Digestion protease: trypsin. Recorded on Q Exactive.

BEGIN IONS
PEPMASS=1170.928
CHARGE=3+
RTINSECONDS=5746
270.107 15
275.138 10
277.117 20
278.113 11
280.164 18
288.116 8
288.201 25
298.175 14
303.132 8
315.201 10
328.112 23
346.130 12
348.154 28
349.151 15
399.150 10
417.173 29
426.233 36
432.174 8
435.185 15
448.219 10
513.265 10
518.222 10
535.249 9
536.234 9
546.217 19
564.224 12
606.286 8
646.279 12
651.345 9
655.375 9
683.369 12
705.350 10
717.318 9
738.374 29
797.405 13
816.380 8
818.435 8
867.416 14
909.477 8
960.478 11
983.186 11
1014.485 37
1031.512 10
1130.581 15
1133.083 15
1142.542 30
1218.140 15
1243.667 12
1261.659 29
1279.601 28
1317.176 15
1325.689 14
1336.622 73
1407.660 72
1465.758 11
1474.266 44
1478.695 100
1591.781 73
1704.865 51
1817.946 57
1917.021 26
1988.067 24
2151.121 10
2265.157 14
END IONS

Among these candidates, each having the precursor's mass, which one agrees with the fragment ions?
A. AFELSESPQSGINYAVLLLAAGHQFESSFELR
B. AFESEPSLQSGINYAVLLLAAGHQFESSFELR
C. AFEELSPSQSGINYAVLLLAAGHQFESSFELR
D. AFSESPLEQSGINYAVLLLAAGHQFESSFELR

Option B. Matched b and y fragment ions: 23 for A, 26 for B, 23 for C and 23 for D.

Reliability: 99%
What each peak is:
  277.12 int FE
  278.11 int NY
  280.16 int PSL-H2O
  288.20 y2
  298.18 int PSL
  348.15 b3
  349.15 int NYA
  417.17 b4-H2O
  426.23 int PSLQ
  435.19 b4
  448.22 int GINY
  513.27 int PSLQS
  536.23 a5
  546.22 b5-H2O
  564.22 b5
  651.35 y5
  738.37 y6
  867.42 y7
  909.48 y16++
  1014.49 y8
  1133.08 y20++
  1142.54 y9
  1218.14 y22++
  1261.66 y23++
  1279.60 y10
  1317.18 y24-NH3++
  1325.69 y24++
  1336.62 y11
  1407.66 y12
  1465.76 y27-NH3++
  1474.27 y27++
  1478.70 y13
  1591.78 y14
  1704.87 y15
  1817.95 y16
  1917.02 y17
  1988.07 y18
  2151.12 y19
  2265.16 y20